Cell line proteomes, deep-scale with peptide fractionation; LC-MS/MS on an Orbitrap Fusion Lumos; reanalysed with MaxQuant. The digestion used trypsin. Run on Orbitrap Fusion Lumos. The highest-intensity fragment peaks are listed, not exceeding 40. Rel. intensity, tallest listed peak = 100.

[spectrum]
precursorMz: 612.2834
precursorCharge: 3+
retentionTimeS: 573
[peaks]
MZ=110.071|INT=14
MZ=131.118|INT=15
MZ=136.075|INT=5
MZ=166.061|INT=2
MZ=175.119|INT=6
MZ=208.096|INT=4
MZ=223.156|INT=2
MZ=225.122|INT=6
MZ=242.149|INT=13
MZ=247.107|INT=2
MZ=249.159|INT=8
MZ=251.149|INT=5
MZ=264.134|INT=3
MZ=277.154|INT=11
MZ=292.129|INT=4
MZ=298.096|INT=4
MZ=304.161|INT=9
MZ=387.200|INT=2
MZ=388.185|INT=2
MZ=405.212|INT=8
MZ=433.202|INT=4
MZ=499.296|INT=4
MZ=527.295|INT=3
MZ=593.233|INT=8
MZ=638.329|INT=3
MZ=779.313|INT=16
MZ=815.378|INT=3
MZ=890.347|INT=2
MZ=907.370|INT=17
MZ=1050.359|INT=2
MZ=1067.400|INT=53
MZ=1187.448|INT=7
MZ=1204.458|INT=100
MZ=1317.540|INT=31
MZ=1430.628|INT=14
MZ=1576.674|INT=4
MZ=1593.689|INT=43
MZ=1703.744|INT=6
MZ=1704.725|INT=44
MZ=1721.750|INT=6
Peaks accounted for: [(175.12, "y1 +R"), (304.16, "y2 +E"), (433.20, "y3 +E"), (593.23, "y4 +C(cam)"), (779.31, "y5 +W"), (907.37, "y6 +Q"), (1067.40, "y7 +C(cam)"), (1204.46, "y8 +H"), (1317.54, "y9 +I"), (1430.63, "y10 +L"), (1593.69, "y11 +Y"), (1721.75, "y12 +Q"), (242.15, "b2 +IQ"), (405.21, "b3 +Y"), (890.35, "y6-NH3"), (1576.67, "y11-NH3"), (1703.74, "y12-H2O"), (1704.73, "y12-NH3"), (225.12, "b2-NH3"), (387.20, "b3-H2O"), (388.19, "b3-NH3"), (223.16, "int IH-CO"), (249.16, "int YL-CO"), (251.15, "int IH"), (264.13, "int QY-CO"), (277.15, "int YL"), (292.13, "int QY"), (298.10, "int HC(cam)"), (527.30, "int YLIH"), (110.07, "immonium H"), (136.08, "immonium Y")]
Match: IQYLIHC(cam)QWC(cam)EER (firm, 99%)
PTMs: carbamidomethylation on C7 and carbamidomethylation on C10
Calculated monoisotopic mass: 1833.8291 Da
Precursor error: -0.4 ppm
Backbone bonds with an ion: 12 of 12
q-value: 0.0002
Observed mass: 1833.828 Da